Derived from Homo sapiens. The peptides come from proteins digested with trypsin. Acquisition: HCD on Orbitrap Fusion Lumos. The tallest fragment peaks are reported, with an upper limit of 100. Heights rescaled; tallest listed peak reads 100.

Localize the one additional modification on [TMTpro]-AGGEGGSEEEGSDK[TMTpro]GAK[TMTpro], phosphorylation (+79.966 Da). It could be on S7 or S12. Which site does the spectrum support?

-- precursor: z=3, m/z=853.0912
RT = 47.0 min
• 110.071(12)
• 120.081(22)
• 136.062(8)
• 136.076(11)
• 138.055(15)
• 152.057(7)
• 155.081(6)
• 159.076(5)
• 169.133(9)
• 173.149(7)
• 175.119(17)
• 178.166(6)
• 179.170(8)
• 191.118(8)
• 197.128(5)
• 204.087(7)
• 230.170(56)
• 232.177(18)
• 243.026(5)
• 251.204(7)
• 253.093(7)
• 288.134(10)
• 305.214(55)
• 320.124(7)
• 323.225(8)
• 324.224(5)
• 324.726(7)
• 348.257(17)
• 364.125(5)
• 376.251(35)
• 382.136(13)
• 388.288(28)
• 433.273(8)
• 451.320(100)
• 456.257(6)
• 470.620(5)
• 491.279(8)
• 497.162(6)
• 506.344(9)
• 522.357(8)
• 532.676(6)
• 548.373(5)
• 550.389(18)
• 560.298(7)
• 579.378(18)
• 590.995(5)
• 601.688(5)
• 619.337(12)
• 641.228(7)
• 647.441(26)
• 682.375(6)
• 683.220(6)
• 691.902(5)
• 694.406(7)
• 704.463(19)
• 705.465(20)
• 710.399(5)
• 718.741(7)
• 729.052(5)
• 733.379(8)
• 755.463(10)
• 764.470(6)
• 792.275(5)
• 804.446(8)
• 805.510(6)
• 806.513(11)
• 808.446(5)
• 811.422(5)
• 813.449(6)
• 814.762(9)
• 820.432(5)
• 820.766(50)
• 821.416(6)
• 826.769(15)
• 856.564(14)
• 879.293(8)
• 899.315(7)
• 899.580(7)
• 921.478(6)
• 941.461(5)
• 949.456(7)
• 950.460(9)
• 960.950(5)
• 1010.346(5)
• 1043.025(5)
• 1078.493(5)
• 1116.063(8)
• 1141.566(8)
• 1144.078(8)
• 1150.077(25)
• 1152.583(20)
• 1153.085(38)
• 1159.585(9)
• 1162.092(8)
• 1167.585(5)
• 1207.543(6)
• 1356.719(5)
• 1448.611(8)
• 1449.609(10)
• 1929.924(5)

The answer is S12, corresponding to [TMTpro]-AGGEGGSEEEGS[Phospho]DK[TMTpro]GAK[TMTpro]. S12, not S7, is consistent with b8 at 949.456, b9 at 1078.493 and b10 at 1207.543.

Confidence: confident, 99%
Ion assignments: [(451.320, "y1"), (305.214, "cleaved tag"), (376.251, "b1"), (579.378, "y3"), (348.257, "a1"), (619.337, "b4"), (1449.609, "b13-H3PO4+i"), (506.344, "y4^2"), (733.379, "b6"), (522.357, "y2"), (1448.611, "b13-H3PO4"), (433.273, "b2"), (949.456, "b8"), (1207.543, "b10"), (1078.493, "b9"), (820.432, "p-H3PO4^3"), (941.461, "y12^2")]